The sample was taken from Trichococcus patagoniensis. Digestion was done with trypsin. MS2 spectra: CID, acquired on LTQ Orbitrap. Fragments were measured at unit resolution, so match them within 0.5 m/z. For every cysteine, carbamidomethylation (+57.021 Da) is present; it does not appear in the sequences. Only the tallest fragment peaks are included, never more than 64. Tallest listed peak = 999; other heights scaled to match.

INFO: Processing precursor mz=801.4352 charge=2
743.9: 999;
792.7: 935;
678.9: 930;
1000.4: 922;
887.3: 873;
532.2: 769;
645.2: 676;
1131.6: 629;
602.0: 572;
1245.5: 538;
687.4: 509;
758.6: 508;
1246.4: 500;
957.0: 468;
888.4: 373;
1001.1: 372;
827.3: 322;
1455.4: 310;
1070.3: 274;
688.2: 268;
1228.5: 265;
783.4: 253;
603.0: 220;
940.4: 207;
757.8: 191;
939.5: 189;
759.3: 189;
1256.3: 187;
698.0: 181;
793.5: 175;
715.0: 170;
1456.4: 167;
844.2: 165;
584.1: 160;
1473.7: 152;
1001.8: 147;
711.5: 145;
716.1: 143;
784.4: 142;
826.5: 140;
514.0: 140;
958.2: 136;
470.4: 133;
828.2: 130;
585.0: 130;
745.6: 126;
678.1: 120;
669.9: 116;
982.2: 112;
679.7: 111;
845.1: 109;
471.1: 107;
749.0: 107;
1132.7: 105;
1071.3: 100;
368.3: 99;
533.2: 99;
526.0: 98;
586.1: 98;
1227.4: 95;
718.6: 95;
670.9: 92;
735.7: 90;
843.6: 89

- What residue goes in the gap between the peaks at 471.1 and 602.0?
  gap=130.9; residue=methionine (M); residue mass=131.0

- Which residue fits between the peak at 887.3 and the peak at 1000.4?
  The distance between the peaks is 113.1, which fits the residue mass of leucine or isoleucine (L/I), 113.1.

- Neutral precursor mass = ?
  It comes to 1600.856 Da, via (m/z − 1.00728) × 2.

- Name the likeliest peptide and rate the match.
  - DLQNMLEIIGEKAK: high, 99%

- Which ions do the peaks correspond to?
  * 471.1 = b4
* 532.2 = y5
* 533.2 = y5 isotope
* 584.1 = b5-H2O
* 602.0 = b5
* 603.0 = b5 isotope
* 645.2 = y6
* 687.4 = y12 2+
* 698.0 = b6-NH3
* 715.0 = b6
* 743.9 = y13 2+
* 758.6 = y7
* 792.7 = precursor-H2O 2+
* 844.2 = b7
* 845.1 = b7 isotope
* 887.3 = y8
* 888.4 = y8 isotope
* 940.4 = b8-NH3
* 1000.4 = y9
* 1070.3 = b9
* 1071.3 = b9 isotope
* 1131.6 = y10
* 1132.7 = y10 isotope
* 1227.4 = y11-H2O
* 1228.5 = y11-NH3 or a11
* 1245.5 = y11
* 1246.4 = y11 isotope
* 1256.3 = b11
* 1455.4 = b13
* 1456.4 = b13 isotope

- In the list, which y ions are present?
  y5, y6, y7, y8, y9, y10, y11, y12 and y13.

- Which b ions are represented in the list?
  b4, b5, b6, b7, b9, b11 and b13.

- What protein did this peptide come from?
  Adenylosuccinate lyase (C8U37_11340, A0A2T5IIG7), residues 116 to 129.